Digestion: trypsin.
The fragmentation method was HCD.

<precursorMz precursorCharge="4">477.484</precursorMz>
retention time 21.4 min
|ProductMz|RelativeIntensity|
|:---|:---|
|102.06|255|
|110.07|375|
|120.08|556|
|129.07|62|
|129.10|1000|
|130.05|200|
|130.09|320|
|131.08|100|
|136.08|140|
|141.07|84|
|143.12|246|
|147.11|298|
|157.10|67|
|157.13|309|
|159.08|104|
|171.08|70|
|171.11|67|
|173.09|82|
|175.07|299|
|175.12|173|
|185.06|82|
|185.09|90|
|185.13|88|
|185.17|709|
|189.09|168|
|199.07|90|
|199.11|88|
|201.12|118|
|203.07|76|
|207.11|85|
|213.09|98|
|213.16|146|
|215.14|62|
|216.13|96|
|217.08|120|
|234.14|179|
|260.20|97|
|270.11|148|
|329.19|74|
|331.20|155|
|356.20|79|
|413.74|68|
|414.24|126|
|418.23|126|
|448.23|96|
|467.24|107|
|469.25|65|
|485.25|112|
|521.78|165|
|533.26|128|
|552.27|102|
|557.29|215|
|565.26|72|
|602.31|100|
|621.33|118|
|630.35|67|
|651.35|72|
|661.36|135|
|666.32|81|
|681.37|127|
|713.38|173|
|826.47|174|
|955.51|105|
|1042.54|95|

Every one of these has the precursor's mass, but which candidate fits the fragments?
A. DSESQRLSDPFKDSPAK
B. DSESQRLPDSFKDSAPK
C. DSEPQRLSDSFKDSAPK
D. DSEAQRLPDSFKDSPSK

DSEAQRLPDSFKDSPSK, labeled D. Matched fragment ions of the b and y series: 2 for A, 2 for B, 2 for C and 8 for D.

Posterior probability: 99%
Peak annotations: 102.06 imm. E; 120.08 imm. F; 129.10 y1-H2O+; 130.09 y1-NH3+; 147.11 y1+; 157.10 y3-H2O++; 175.07 a2+; 185.06 b2-H2O+; 203.07 b2+; 216.13 y2-H2O+; 234.14 y2+; 331.20 y3+; 356.20 internal AQR; 418.23 y4+; 448.23 y8++; 485.25 internal EAQR; 533.26 y5+; 661.36 y6+